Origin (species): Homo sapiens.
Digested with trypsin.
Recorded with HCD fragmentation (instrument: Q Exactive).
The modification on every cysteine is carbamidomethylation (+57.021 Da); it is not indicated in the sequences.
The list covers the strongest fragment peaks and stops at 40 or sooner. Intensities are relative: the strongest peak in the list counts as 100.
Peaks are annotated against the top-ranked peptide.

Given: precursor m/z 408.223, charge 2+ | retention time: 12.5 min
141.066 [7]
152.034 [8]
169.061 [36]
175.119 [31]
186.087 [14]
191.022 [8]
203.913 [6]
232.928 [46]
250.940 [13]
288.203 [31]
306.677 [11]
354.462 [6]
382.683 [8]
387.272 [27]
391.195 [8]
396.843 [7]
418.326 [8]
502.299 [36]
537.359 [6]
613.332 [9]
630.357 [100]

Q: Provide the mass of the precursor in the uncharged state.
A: 814.431 Da, from (m/z − 1.00728) × 2.

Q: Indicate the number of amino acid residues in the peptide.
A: Its length is 7 residues.

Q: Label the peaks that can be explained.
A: y5+ at 630.357 | y4+ at 502.299 | b2-NH3+ at 169.061 | y2+ at 288.203 | y1+ at 175.119 | y3+ at 387.272 | b2+ at 186.087 | y5-H2O++ at 306.677 | y5-NH3+ at 613.332

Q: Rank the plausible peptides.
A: GQQDVLR
Estimated confidence: near certain, 99%

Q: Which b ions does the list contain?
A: b2.